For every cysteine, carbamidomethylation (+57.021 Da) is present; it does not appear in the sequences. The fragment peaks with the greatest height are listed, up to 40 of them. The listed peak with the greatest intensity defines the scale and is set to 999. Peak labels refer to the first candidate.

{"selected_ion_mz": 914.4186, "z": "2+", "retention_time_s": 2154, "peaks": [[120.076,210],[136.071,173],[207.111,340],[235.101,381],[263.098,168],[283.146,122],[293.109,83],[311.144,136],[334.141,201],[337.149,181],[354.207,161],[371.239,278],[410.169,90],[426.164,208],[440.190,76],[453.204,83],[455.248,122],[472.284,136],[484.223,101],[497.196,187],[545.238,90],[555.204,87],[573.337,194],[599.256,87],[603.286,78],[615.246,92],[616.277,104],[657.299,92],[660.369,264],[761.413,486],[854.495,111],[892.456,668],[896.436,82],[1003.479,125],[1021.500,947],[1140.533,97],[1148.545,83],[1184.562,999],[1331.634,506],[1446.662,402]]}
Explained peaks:
y3	371.239
y4	472.284
y5	573.337
y6	660.369
y7	761.413
y8	892.456
y9	1021.500
y10	1184.562
y11	1331.634
y12	1446.662
b4	497.196
y3-NH3	354.207
y9-H2O	1003.479
a2	207.111
int(AFD)	334.141
int(FDF)	410.169
int(DFY)	426.164
Interpretation: YAFDFYEMTSTTPVR (confident, 99%)
PTMs: none; Elemental formula: C84H118N18O26S; Theoretical neutral mass: 1826.8185 Da; Precursor error: +2.2 ppm; Backbone bonds with an ion: 10 of 14; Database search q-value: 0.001

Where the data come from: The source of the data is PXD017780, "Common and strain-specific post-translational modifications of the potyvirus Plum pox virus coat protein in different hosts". Sample conditions: material: purified virions; extract: phosphopeptide enrichment (IMAC). Proteins were cut into peptides with trypsin. Recorded on TripleTOF 5600.